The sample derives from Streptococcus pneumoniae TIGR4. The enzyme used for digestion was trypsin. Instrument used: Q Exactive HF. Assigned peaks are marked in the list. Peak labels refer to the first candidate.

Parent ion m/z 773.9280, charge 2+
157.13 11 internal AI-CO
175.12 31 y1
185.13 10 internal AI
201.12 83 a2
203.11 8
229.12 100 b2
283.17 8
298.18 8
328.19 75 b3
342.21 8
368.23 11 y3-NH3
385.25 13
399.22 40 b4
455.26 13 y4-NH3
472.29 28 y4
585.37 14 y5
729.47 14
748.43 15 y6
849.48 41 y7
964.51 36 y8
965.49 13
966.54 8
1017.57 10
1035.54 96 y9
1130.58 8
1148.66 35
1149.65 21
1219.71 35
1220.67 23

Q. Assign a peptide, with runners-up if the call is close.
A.
  DLVAIADTYISPIR - 99%

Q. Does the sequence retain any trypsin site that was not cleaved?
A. No.

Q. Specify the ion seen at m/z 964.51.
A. It is y8 at m/z 964.51: the last 8 residues (DTYISPIR), charge 1+.

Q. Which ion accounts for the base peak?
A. The m/z 229.12 peak is b2, meaning the first 2 residues (DL), charge 1+.

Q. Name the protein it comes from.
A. Lipoprotein (SP_0149, A0A0H2UN92), residues 106 to 119.